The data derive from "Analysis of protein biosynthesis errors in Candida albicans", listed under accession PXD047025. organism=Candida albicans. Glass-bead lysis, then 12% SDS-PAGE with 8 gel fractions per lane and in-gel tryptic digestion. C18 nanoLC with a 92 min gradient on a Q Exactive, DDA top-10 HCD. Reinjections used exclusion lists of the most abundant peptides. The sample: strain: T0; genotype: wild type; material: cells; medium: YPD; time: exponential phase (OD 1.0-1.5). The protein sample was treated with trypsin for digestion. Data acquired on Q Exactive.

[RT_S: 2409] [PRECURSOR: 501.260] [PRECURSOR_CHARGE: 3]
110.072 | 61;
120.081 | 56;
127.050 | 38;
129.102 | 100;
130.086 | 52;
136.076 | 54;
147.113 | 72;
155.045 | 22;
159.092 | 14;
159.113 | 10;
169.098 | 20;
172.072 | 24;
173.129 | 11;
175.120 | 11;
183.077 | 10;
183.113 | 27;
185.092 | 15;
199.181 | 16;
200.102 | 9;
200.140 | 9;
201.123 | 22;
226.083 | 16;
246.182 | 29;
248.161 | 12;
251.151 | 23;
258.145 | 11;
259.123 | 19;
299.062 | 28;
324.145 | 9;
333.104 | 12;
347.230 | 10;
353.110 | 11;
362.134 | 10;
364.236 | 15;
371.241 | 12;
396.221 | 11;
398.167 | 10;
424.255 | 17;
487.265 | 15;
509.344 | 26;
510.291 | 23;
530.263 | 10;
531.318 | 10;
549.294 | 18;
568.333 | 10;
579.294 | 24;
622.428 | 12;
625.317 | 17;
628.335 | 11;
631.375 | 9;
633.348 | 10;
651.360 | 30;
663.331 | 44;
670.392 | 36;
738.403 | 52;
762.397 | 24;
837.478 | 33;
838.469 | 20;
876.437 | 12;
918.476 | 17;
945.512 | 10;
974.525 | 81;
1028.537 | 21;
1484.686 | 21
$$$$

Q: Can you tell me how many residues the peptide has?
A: The peptide has 13 residues.

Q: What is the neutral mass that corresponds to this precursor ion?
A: The neutral mass is 1500.758 Da, from (m/z − 1.00728) × 3.

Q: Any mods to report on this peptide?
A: Nope.

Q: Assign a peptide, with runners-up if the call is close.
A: GNENIHVLDTYVK [99%]

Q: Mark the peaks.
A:
y1	147.113
y2	246.182
y4	510.291
y5	625.317
y6	738.403
y7	837.478
y8	974.525
b2	172.072
y1-H2O	129.102
y1-NH3	130.086
b2-NH3	155.045
b6-H2O++	324.145
H immonium	110.072
Y immonium	136.076

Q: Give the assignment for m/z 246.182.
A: mz=246.182; ion=y2; description=the last 2 residues (VK), charge 1+